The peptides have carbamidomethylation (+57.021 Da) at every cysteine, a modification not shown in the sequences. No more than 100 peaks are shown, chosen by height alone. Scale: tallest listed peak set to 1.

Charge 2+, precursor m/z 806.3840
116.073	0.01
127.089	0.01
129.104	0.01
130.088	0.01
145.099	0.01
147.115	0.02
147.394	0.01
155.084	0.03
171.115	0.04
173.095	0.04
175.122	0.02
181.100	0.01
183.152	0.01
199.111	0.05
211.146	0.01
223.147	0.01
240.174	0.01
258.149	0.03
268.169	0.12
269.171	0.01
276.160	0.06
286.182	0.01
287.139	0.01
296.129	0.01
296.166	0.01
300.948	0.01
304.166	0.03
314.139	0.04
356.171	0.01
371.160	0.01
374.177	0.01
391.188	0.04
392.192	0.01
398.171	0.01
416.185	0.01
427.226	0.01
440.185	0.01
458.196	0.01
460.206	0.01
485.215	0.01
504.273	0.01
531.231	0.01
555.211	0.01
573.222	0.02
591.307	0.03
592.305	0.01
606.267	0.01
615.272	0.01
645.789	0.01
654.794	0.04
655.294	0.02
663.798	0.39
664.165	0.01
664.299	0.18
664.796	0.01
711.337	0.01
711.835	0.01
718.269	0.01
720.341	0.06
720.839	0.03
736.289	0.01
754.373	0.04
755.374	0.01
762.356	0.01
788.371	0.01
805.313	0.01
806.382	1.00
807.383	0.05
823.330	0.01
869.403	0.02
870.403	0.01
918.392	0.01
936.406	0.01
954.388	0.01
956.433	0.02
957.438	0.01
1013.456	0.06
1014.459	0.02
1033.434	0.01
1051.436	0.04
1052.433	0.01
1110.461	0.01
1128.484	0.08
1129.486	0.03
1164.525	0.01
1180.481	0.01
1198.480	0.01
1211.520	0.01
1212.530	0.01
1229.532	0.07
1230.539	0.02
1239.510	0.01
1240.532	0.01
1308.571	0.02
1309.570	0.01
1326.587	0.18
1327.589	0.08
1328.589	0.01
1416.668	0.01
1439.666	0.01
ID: ATLPTDGSDYSIDEK (firm, 99%)
Modifications: none; Chemical formula: C68H106N16O29; Monoisotopic mass: 1610.7312 Da; Share of listed intensity explained: 89%; Bonds covered: 13 of 14; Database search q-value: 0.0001; Organism: Brochothrix thermosphacta; Measured neutral mass: 1610.753 Da
Fragment assignments: y1-H2O at 129.104 | y1-NH3 at 130.088 | a2 at 145.099 | y1 at 147.115 | b2-H2O at 155.084 | int PT-CO at 171.115 | b2 at 173.095 | int PT-H2O at 181.100 | int LP-CO at 183.152 | int PT at 199.111 | int LP at 211.146 | y2-H2O at 258.149 | b3-H2O at 268.169 | b3-H2O iso1 at 269.171 | y2 at 276.160 | b3 at 286.182 | int PTD-H2O at 296.129 | int PTD at 314.139 | int PTDG at 371.160 | y3 at 391.188 | y3 iso1 at 392.192 | int LPTD at 427.226 | int PTDGS at 458.196 | y4 at 504.273 | int PTDGSD at 573.222 | y5 at 591.307 | y5 iso1 at 592.305 | y11-H2O 2+ at 606.267 | y11 2+ at 615.272 | y12-H2O 2+ at 654.794 | y12-H2O 2+ iso1 at 655.294 | y12 2+ at 663.798 | y12 2+ iso1 at 664.299 | y12 2+ iso2 at 664.796 | y13-H2O 2+ at 711.337 | y13-H2O 2+ iso1 at 711.835 | y13 2+ at 720.341 | y13 2+ iso1 at 720.839 | y6 at 754.373 | y6 iso1 at 755.374 | y14-NH3 2+ at 762.356 | precursor 2+ at 806.382 | y7 at 869.403 | y7 iso1 at 870.403 | y8 at 956.433 | y8 iso1 at 957.438 | y9 at 1013.456 | y9 iso1 at 1014.459 | y10 at 1128.484 | y10 iso1 at 1129.486 | y11-H2O at 1211.520 | y11-H2O iso1 at 1212.530 | y11 at 1229.532 | y11 iso1 at 1230.539 | y12-H2O at 1308.571 | y12-H2O iso1 at 1309.570 | y12 at 1326.587 | y12 iso1 at 1327.589 | y12 iso2 at 1328.589 | y13 at 1439.666

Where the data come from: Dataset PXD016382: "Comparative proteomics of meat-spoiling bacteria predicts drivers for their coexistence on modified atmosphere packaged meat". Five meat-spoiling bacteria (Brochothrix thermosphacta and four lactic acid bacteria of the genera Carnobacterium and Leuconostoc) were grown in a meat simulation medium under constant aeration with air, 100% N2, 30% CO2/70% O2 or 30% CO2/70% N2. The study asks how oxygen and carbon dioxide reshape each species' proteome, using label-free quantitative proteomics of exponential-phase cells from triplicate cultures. Sample conditions: material: bacterial cells; medium: meat simulation medium; time: exponential growth phase. The peptides result from digestion with trypsin. Measured on Q Exactive HF-X (HCD).